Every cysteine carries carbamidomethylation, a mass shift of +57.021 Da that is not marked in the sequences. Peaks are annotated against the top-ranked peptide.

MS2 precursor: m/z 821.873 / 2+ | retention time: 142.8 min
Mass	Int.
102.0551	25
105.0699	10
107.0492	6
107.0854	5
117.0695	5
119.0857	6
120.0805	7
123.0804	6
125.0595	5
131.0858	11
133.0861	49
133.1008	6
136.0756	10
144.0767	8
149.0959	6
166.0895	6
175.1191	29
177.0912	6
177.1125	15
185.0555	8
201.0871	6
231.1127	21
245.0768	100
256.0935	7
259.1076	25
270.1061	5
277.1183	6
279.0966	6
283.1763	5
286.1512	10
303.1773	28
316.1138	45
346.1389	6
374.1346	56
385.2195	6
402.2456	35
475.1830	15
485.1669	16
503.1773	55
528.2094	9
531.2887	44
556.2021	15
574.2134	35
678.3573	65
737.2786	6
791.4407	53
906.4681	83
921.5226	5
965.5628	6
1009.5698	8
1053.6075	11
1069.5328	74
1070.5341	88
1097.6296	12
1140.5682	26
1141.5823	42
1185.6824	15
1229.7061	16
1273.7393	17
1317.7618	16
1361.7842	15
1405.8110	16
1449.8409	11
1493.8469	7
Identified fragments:
y(1): 175.1191
y(2): 303.1773
y(3): 402.2456
y(4): 531.2887
y(5): 678.3573
y(6): 791.4407
y(7): 906.4681
y(8): 1069.5328
y(9): 1140.5682
b(2): 259.1076
b(3): 374.1346
b(4): 503.1773
b(5): 574.2134
b(6): 737.2786
y(2)-NH3: 286.1512
y(3)-NH3: 385.2195
b(4)-H2O: 485.1669
b(5)-H2O: 556.2021
a(2): 231.1127
a(3): 346.1389
a(4): 475.1830
internal-EA: 201.0871
internal-DE: 245.0768
internal-FE: 277.1183
internal-YD: 279.0966
internal-DEA: 316.1138
E immonium: 102.0551
F immonium: 120.0805
Y immonium: 136.0756
y(8) isotope: 1070.5341
Plausible peptides:
#1 [-18.0106]-EFDEAYDLFEVQR (70%)
#2 none of these (30%)

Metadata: The sample is from Saccharomyces cerevisiae. Mitochondria solubilised in digitonin for blue-native PAGE slices, or in Laemmli buffer for SDS-PAGE sections; in-gel tryptic digestion; nano-LC C18 reversed phase; Orbitrap Exploris 480, positive mode, data-dependent HCD MS/MS, label-free. Proteins were proteolysed with trypsin. Source instrument: Orbitrap Exploris 480.